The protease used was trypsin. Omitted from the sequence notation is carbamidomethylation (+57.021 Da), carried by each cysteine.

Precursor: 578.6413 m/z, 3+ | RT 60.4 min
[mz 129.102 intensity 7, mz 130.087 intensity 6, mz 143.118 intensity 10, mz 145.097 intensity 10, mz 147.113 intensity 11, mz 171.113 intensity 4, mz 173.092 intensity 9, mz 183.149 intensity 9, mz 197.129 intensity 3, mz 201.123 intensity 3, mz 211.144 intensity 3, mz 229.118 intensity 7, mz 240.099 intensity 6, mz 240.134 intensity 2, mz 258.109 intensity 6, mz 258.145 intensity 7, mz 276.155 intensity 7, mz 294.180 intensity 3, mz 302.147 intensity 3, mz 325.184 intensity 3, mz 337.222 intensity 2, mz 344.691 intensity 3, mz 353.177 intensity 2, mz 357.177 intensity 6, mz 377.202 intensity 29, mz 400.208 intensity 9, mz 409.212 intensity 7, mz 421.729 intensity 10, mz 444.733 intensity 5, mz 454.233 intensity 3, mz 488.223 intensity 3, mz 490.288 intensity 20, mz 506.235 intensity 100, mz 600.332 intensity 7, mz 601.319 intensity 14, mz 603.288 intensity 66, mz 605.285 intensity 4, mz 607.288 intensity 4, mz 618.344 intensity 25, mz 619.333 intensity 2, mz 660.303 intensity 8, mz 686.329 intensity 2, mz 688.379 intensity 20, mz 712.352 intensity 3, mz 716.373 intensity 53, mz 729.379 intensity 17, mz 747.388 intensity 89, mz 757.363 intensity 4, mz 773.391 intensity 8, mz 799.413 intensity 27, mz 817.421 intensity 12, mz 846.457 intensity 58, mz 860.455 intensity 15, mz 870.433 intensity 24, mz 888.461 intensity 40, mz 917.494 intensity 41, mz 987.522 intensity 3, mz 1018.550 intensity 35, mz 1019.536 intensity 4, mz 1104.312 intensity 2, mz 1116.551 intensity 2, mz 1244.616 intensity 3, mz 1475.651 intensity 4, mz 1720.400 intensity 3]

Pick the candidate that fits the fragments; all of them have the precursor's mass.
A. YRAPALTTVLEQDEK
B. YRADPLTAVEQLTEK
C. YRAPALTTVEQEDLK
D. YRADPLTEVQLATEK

Choose B, YRADPLTAVEQLTEK. Matching b and y ions: 2 for A, 19 for B, 1 for C and 11 for D.

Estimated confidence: 99%
Fragment ions: 129.102 is y_1-H2O | 130.087 is y_1-NH3 | 143.118 is internal-AV-CO | 145.097 is internal-TA-CO | 147.113 is y_1 | 171.113 is internal-AV | 173.092 is internal-TA | 183.149 is internal-PL-CO | 201.123 is internal-VE-CO | 211.144 is internal-PL | 229.118 is internal-VE | 240.099 is internal-EQ-H2O | 258.109 is internal-EQ | 258.145 is y_2-H2O | 276.155 is y_2 | 302.147 is b_5^2 | 357.177 is internal-VEQ | 377.202 is y_3 | 400.208 is b_7-H2O^2 | 409.212 is b_7^2 | 444.733 is b_8^2 | 488.223 is b_4-H2O | 490.288 is y_4 | 506.235 is b_4 | 600.332 is y_5-H2O | 601.319 is y_5-NH3 | 603.288 is b_5 | 618.344 is y_5 | 688.379 is a_6 | 716.373 is b_6 | 729.379 is y_6-H2O | 747.388 is y_6 | 799.413 is b_7-H2O | 817.421 is b_7 | 846.457 is y_7 | 888.461 is b_8 | 917.494 is y_8 | 987.522 is b_9 | 1018.550 is y_9 | 1244.616 is b_11